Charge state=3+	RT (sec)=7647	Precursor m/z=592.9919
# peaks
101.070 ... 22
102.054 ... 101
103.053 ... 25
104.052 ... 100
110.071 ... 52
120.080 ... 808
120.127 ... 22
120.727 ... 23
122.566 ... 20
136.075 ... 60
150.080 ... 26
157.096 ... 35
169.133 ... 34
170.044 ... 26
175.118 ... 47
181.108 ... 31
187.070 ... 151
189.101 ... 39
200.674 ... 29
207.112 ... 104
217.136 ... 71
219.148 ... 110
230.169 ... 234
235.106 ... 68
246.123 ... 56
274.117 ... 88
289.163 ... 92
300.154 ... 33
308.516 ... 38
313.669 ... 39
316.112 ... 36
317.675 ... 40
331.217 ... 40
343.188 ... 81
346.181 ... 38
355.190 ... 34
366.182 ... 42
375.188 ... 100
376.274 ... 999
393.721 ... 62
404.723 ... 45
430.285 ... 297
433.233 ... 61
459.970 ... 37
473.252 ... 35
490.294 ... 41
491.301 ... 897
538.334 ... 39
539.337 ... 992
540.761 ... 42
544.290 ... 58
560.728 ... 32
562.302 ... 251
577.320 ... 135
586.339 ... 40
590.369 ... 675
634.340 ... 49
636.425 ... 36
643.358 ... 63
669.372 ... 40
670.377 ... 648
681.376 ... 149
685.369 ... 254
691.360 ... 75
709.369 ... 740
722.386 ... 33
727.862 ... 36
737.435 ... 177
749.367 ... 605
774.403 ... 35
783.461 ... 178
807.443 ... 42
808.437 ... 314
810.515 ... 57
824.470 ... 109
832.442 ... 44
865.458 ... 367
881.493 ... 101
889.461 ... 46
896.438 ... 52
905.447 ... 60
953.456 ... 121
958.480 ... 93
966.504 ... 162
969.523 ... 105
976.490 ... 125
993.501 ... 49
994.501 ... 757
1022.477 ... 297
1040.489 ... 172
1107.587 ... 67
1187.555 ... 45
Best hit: [TMT6plex]-STGSFVGELMYK[TMT6plex] (prob. 0.98)
Intensity explained: 55%
Bond coverage: 8 of 11
Source protein: EF-hand domain-containing protein (SLC25A13, A0ABI7WB65)
Species: Felis catus
Measured neutral mass: 1775.954 Da
Order not fixed by the main ion series: S1-S4
Fragment assignments:
ion	m/z
imm E	102.054
imm M	104.052
imm F	120.080
imm Y	136.075
int VG	157.096
int GE	187.070
int SF-CO	207.112
tag ion	230.169
int SF	235.106
int GEL	300.154
y1	376.274
y2	539.337
b4-H2O	544.290
b4	562.302
y3	670.377
a5	681.376
b5-H2O	691.360
b5	709.369
y4	783.461
b6	808.437
b7	865.458
a8	966.504
y6	969.523
b8-H2O	976.490
b8	994.501
b9	1107.587

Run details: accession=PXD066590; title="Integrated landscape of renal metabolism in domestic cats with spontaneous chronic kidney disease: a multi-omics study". Species sampled: Felis catus. Sample conditions: material: kidney cortex. Digest: trypsin. Acquired on Orbitrap Fusion Lumos.